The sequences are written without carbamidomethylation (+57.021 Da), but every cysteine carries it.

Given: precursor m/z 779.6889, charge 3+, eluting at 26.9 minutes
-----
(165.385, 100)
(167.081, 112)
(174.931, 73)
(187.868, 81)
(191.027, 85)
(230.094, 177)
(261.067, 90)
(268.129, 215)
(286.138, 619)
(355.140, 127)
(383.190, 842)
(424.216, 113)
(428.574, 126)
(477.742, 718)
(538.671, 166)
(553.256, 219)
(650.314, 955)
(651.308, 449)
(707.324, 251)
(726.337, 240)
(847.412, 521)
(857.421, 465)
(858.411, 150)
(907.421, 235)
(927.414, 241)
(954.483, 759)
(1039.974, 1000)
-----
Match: CPPQCPGRCPATPPTCAPGVR isolated at M+1
Assignment confidence: 0.90
Formula: C95H154N32O29S4; Intensity explained: 44%; Cleavages seen: 6 of 20; Protein: CCN family member 3 (CCN3, P48745); Position in protein: 35-55; Observed mass: 2336.045 Da (M+1 peak); Stretches of unproven order: C1-P2, P6-T12, P14-R21
Ions assigned:
ion	m/z
y8+	857.421
y9+	954.483
y9++	477.742
y16++	847.412
y17++	927.414
y19++	1039.974
b3+	355.140
a2+	230.094

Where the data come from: The sample under study is from Homo sapiens. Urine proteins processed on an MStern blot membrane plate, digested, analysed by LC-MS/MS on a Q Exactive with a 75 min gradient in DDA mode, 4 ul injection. Sample conditions: material: urine; method: MStern blot, Q Exactive, 75 min gradient, DDA. Digestion was done with trypsin. Ions fragmented via HCD.